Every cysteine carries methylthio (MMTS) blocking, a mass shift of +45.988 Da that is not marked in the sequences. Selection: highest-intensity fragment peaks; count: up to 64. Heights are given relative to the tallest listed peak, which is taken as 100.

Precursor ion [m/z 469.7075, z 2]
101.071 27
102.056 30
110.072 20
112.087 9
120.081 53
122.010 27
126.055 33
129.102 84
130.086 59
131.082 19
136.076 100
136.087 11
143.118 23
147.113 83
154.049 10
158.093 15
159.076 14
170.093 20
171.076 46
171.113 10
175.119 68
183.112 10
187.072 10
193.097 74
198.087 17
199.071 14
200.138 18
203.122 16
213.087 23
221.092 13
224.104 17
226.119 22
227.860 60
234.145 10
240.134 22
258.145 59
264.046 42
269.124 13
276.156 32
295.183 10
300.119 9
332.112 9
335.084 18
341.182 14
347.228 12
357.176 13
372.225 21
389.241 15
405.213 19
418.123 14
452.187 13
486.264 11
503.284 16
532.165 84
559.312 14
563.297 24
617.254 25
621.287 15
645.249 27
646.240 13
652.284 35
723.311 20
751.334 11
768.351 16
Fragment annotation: 147.113 (y1 +K), 276.156 (y2 +E), 389.241 (y3 +L), 503.284 (y4 +N), 652.284 (y5 +C), 129.102 (y1-H2O), 130.086 (y1-NH3), 258.145 (y2-H2O), 198.087 (b2-H2O), 199.071 (b2-NH3), 269.124 (b3-H2O), 418.123 (b4-H2O), 532.165 (b5-H2O), 645.249 (b6-H2O), 646.240 (b6-NH3), 101.071 (a1), 335.084 (ACN internal), 357.176 (NLE internal), 102.056 (E immonium)
Candidate: QSACNLEK (0.99)
Modifications: only the fixed ones; Formula: C36H63N11O14S2; Calculated monoisotopic mass: 937.3997 Da; Precursor error: +0.8 ppm; Explained intensity: 38%; Measured neutral mass: 937.400 Da; Order not fixed by the main ion series: Q1-A3

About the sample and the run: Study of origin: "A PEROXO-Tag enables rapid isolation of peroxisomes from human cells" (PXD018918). The sample under study is from Homo sapiens. Protease used: trypsin. The instrument was Q Exactive HF-X.